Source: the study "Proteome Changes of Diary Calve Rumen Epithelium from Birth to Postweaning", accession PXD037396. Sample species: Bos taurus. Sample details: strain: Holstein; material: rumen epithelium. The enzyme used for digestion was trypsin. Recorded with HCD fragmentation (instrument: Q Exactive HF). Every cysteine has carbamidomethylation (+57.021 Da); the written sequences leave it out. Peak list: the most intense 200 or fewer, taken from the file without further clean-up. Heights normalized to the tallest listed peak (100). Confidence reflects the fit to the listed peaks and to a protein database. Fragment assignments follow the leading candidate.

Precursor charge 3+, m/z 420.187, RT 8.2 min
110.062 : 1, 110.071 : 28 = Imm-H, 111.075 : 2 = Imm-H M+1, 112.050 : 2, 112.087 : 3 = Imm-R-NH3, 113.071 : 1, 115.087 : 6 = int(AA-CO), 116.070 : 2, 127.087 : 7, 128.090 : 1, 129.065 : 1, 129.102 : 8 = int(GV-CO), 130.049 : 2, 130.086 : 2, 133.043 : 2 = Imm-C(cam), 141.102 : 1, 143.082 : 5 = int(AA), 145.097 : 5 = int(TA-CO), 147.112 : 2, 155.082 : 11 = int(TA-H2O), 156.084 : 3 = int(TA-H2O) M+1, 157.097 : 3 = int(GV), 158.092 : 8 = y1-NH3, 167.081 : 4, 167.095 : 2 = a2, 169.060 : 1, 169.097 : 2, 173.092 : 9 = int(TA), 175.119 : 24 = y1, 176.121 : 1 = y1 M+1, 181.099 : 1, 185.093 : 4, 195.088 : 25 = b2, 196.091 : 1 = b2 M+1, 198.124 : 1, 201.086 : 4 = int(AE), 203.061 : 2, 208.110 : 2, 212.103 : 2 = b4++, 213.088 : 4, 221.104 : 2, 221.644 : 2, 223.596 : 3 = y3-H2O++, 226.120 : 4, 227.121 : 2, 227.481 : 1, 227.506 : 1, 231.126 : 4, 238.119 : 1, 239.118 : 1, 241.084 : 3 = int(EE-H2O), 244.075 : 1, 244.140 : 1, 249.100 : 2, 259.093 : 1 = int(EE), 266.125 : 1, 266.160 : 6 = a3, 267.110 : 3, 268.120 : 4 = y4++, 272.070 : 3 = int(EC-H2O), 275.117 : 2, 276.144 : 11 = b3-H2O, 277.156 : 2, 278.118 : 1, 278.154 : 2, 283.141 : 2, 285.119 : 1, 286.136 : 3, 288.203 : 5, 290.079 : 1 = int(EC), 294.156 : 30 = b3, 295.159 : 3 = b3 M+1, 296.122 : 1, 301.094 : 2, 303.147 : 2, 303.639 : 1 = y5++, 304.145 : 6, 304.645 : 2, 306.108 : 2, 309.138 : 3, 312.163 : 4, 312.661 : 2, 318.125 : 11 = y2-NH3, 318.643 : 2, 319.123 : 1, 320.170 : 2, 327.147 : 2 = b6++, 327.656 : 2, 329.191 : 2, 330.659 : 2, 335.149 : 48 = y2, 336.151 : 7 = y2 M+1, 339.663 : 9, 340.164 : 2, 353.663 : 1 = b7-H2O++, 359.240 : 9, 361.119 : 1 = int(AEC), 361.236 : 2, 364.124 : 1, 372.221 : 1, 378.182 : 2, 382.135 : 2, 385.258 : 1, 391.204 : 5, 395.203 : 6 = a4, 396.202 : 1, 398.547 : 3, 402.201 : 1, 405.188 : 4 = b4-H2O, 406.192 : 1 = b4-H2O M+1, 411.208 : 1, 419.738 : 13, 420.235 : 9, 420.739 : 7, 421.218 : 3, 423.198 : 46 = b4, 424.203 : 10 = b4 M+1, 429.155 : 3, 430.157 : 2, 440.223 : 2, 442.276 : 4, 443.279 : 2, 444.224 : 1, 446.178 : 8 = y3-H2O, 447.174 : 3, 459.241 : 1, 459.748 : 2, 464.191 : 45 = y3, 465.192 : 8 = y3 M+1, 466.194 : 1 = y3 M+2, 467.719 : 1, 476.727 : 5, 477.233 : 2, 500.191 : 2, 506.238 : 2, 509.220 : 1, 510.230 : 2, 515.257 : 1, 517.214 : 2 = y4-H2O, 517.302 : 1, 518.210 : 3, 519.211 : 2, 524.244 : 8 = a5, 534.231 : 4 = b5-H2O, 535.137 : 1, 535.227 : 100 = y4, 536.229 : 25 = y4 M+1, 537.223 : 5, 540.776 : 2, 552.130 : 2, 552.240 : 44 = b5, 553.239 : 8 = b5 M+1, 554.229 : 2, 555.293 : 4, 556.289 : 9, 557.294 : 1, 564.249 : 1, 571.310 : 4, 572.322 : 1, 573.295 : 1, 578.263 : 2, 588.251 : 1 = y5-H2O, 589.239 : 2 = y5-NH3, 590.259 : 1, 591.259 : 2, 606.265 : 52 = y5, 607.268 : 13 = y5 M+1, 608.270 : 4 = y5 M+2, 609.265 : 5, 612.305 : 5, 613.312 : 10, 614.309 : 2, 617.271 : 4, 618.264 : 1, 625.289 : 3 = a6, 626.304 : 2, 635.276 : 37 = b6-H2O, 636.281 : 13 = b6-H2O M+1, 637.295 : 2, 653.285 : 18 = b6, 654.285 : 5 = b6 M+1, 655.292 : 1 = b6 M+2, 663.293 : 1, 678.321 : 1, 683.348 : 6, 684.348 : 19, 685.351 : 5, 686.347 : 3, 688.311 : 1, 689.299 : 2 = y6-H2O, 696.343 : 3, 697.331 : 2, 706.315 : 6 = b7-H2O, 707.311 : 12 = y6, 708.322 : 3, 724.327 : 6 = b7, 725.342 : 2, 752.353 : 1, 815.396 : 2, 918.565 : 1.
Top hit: HGVEETAAECR [near certain]
PTMs: only the fixed ones; Formula: C49H79N17O20S; Monoisotopic mass: 1257.5408 Da; Bonds covered: 9 of 10; From protein: 17beta-estradiol 17-dehydrogenase (HSD17B13, Q29RS1)